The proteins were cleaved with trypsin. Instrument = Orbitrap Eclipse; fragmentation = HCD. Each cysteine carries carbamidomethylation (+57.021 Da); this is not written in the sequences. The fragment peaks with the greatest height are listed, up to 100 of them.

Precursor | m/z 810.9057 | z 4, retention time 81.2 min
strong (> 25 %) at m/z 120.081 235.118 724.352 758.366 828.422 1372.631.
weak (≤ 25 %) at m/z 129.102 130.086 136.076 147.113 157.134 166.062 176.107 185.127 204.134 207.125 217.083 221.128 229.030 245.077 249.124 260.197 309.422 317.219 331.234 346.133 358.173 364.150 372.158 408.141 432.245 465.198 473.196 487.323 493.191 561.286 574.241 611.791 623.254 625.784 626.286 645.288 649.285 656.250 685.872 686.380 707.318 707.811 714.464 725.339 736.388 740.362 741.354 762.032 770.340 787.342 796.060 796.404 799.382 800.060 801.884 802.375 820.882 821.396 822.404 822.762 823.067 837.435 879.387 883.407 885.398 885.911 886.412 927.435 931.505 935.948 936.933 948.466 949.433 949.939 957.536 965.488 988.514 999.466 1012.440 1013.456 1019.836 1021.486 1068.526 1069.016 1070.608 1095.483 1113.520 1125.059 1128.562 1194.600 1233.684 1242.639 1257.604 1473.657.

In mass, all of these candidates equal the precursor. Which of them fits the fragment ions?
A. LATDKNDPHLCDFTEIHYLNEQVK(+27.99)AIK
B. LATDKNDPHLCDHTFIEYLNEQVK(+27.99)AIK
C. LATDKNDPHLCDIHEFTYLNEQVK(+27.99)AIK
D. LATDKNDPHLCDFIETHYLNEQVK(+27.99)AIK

Final answer: D, LATDKNDPHLCDFIETHYLNEQVK(+27.99)AIK.

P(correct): 0.90
Annotation: 147.113 (y1), 260.197 (y2), 331.234 (y3), 487.323 (y4), 714.464 (y6), 957.536 (y8), 1070.608 (y9), 1233.684 (y10), 685.872 (y11 2+), 736.388 (y12 2+), 988.514 (y16 2+), 1068.526 (y17 2+), 1125.059 (y18 2+), 796.060 (y19 3+), 828.422 (y20 3+), 185.127 (b2), 758.366 (b7), 820.882 (b14 2+), 885.398 (b15 2+), 935.948 (b16 2+), 762.032 (b19 3+), 129.102 (y1-H2O), 130.086 (y1-NH3), 740.362 (b7-H2O), 741.354 (b7-NH3), 927.435 (b16-NH3 2+), 157.134 (a2), 207.125 (int. PH-CO), 217.083 (int. TD), 235.118 (int. PH), 358.173 (int. DKN), 473.196 (int. DKND), 120.081 (Imm-F), 136.076 (Imm-Y), 686.380 (y11 2+ isotope)